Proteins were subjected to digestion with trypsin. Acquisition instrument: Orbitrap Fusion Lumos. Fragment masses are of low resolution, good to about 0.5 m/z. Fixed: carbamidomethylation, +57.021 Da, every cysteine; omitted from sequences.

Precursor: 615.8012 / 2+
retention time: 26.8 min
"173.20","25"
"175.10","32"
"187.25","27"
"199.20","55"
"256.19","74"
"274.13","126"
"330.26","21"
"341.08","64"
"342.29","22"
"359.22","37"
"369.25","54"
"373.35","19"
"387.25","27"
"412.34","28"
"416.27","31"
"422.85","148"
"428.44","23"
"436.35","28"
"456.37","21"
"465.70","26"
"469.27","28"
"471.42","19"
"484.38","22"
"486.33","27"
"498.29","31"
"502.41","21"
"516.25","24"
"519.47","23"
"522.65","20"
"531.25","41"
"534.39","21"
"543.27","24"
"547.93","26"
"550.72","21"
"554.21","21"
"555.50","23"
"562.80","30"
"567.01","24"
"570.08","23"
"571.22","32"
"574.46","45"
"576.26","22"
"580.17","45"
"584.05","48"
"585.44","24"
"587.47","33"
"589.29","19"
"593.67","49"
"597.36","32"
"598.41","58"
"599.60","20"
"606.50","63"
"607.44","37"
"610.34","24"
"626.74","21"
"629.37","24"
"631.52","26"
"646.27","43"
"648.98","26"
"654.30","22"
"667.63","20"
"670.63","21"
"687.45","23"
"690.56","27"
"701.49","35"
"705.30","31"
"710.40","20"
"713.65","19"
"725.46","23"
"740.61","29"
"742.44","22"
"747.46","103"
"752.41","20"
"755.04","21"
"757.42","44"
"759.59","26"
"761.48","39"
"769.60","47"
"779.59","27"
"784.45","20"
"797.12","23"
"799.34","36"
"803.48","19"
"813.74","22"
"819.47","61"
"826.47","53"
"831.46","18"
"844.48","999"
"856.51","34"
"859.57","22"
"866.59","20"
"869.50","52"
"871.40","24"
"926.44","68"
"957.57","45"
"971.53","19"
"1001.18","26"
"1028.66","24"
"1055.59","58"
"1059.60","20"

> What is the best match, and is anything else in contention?
GDTLPTDDIQR - very strong, 99%

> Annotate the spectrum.
| m/z | ion |
|---|---|
| 175.10 | y1 |
| 416.27 | y3 |
| 531.25 | y4 |
| 646.27 | y5 |
| 747.46 | y6 |
| 844.48 | y7 |
| 422.85 | y7^2+ |
| 957.57 | y8 |
| 274.13 | b3 |
| 387.25 | b4 |
| 629.37 | y5-NH3 |
| 826.47 | y7-H2O |
| 256.19 | b3-H2O |
| 369.25 | b4-H2O |
| 359.22 | a4 |

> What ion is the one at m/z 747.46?
The signal at m/z 747.46 is annotated y6: the last 6 residues (TDDIQR), charge 1+.

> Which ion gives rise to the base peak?
That peak, m/z 844.48, is y7: the last 7 residues (PTDDIQR), charge 1+.

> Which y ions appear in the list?
y1, y3, y4, y5, y6, y7 and y8.

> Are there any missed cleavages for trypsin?
No missed cleavages.